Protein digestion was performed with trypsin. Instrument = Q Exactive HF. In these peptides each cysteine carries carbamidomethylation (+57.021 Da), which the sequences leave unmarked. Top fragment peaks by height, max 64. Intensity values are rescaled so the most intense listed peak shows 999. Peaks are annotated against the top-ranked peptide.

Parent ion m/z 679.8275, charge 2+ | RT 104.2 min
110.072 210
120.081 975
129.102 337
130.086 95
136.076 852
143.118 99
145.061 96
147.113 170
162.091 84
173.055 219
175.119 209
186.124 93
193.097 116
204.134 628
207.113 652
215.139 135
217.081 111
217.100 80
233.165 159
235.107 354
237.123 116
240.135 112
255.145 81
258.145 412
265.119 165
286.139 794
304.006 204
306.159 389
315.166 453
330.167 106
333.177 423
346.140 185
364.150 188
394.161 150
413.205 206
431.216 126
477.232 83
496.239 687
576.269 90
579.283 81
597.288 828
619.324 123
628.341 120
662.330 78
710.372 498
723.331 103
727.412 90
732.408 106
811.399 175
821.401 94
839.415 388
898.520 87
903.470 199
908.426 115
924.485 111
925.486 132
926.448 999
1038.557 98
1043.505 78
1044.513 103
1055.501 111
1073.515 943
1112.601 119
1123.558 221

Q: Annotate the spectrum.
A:
| m/z | ion |
|---|---|
| 147.113 | y1 |
| 204.134 | y2 |
| 333.177 | y3 |
| 496.239 | y4 |
| 597.288 | y5 |
| 710.372 | y6 |
| 839.415 | y7 |
| 926.448 | y8 |
| 1073.515 | y9 |
| 173.055 | b2 |
| 286.139 | b3 |
| 129.102 | y1-18 |
| 130.086 | y1-17 |
| 186.124 | y2-18 |
| 315.166 | y3-18 |
| 821.401 | y7-18 |
| 1055.501 | y9-18 |
| 145.061 | a2 |
| 258.145 | a3 |
| 207.113 | int(FS-28) |
| 215.139 | int(IT) |
| 217.081 | int(SE) |
| 235.107 | int(FS) |
| 237.123 | int(TY-28) |
| 265.119 | int(TY) |
| 330.167 | int(SEI) |
| 346.140 | int(FSE-18) |
| 364.150 | int(FSE) |
| 394.161 | int(TYE) |
| 431.216 | int(SEIT) |
| 477.232 | int(IFSE) |
| 120.081 | imm(F) |
| 136.076 | imm(Y) |

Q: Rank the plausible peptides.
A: DGIFSEITYEGK
How sure: 99%

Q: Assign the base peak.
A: For m/z 926.448, the assignment is y8: the last 8 residues (SEITYEGK), charge 1+.

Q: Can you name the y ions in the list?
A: y1, y2, y3, y4, y5, y6, y7, y8 and y9.

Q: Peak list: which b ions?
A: b2 and b3.